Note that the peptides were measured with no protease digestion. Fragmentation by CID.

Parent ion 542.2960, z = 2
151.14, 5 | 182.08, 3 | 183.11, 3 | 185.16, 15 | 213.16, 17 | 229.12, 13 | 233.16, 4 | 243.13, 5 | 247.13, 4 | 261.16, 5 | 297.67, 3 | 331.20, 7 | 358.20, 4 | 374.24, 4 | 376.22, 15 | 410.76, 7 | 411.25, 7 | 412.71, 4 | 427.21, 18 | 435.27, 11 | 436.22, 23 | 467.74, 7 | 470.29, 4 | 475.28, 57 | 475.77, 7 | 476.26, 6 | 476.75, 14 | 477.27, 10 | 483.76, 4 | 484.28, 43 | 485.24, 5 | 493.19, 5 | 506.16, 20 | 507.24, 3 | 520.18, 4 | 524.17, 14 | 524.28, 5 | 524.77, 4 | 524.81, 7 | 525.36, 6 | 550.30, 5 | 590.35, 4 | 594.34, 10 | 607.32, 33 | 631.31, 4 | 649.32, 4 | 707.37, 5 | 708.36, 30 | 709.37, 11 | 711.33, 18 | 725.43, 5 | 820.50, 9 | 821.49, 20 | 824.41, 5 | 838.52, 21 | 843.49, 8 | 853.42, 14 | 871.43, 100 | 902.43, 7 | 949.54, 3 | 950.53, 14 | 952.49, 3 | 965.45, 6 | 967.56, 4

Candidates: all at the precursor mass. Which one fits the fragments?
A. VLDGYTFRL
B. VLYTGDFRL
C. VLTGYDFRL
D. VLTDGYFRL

Option B: VLYTGDFRL. b and y ions with a match: 7 for A, 11 for B, 8 for C and 7 for D.

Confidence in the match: 0.99
Annotation:
y7	871.43
y5	607.32
y7^2	436.22
y7-H2O^2	427.21
b2	213.16
a2	185.16
b3	376.22
b8^2	476.75
y7-H2O	853.42
y3	435.27
b4	477.27
b8-H2O^2	467.74
y4	550.30
b6-H2O	631.31
b6	649.32
y8-H2O^2	483.76
b8	952.49
Probable second peptide in the scan: QLVRDLLEV/2 at m/z 542.82, with y2 247.13, b6 725.43, b7 838.52, y7 843.49, b8 967.56